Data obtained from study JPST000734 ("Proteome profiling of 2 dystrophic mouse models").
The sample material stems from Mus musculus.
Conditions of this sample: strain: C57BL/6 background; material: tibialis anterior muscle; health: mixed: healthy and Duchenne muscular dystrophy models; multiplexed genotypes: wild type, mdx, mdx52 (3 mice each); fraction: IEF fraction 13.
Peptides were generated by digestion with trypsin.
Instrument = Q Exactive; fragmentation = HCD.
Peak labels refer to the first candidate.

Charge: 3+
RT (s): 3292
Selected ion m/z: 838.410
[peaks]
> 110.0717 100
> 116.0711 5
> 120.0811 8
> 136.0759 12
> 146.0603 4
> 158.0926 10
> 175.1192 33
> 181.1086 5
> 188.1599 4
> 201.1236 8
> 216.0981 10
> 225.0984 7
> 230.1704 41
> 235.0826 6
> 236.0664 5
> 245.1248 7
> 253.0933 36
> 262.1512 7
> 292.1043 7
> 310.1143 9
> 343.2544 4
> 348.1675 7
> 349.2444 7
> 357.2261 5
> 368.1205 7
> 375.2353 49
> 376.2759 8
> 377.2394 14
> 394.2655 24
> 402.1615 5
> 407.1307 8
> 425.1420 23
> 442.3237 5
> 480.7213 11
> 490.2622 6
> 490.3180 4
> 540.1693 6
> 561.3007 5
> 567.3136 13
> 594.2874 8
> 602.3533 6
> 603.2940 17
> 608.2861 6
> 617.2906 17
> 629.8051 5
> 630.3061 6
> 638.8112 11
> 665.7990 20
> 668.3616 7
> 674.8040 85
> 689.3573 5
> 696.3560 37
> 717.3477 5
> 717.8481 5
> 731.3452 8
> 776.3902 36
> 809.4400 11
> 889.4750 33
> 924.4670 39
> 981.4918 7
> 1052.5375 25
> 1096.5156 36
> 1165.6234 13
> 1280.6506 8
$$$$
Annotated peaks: 175.1192 = y1; 262.1512 = y2; 375.2353 = y3; 490.2622 = y4; 561.3007 = y5; 689.3573 = y6; 776.3902 = y7; 889.4750 = y8; 1052.5375 = y9; 1165.6234 = y10; 1280.6506 = y11; 377.2394 = b1; 567.3136 = b2; 696.3560 = b3; 809.4400 = b4; 924.4670 = b5; 981.4918 = b6; 1096.5156 = b7; 617.2906 = b8 2+; 674.8040 = b9 2+; 731.3452 = b10 2+; 158.0926 = y1-NH3; 245.1248 = y2-NH3; 357.2261 = y3-H2O; 608.2861 = b8-H2O 2+; 665.7990 = b9-H2O 2+; 349.2444 = a1; 668.3616 = a3; 201.1236 = int(IS); 216.0981 = int(SQ); 225.0984 = int(DH-CO); 253.0933 = int(DH); 310.1143 = int(GDH); 368.1205 = int(DHD); 402.1615 = int(SQAD); 425.1420 = int(DGDH); 110.0717 = imm H; 120.0811 = imm F; 136.0759 = imm Y; 230.1704 = intact tag
Possible sequences:
  (+229.16)-FW(+3.99)ELDGDHDLYISQADLSR (prob. 0.90)
Molecular formula: C109[13C]4H166N27[15N]O37
Monoisotopic mass: 2512.2073 Da
Explained intensity: 82%
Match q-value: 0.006
From protein: 3222402P14Rik protein (Ppp2r3a, B2RXC8)
Species: Mus musculus
Measured neutral mass: 2512.208 Da